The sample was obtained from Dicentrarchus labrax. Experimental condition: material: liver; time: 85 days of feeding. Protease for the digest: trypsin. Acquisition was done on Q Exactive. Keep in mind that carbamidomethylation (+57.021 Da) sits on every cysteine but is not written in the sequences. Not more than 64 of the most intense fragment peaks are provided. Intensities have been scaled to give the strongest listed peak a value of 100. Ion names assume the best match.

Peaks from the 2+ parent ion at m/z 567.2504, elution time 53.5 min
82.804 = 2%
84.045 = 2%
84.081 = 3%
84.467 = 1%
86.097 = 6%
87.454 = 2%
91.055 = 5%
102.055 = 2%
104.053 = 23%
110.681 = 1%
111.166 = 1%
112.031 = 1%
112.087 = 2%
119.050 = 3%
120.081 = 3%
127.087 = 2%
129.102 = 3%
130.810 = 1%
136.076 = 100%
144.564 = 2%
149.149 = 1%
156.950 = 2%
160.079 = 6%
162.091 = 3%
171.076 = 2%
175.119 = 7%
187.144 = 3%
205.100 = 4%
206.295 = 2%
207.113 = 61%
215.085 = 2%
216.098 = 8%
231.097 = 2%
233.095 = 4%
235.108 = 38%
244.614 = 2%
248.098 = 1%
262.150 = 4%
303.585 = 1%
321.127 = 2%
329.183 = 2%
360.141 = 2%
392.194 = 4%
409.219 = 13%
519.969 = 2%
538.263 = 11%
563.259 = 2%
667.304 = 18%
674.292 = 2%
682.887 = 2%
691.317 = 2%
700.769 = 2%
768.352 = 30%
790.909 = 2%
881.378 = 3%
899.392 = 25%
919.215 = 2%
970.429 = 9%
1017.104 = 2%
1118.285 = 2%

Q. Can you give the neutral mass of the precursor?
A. 1132.486 Da, calculated as (m/z − 1.00728) × 2.

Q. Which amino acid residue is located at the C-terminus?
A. Arginine, symbol R.

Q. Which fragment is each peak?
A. y1+ 175.119 | y2+ 262.150 | y3+ 409.219 | y4+ 538.263 | y5+ 667.304 | y6+ 768.352 | y7+ 899.392 | y8+ 970.429 | b2+ 235.108 | y3-NH3+ 392.194 | y7-H2O+ 881.378 | a2+ 207.113 | int. MT-CO 205.100 | int. MT-H2O 215.085 | int. TE 231.097 | int. MT 233.095 | int. TEE 360.141 | imm. E-H2O 84.045 | imm. E 102.055 | imm. M 104.053 | imm. R-NH3 112.087 | imm. F 120.081 | imm. Y 136.076

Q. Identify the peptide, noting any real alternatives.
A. YAMTEEFSR
Reliability: almost certain, 99%

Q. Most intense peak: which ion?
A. The m/z 136.076 peak is imm. Y, meaning the immonium ion of tyrosine.

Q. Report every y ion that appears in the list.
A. y1, y2, y3, y4, y5, y6, y7 and y8.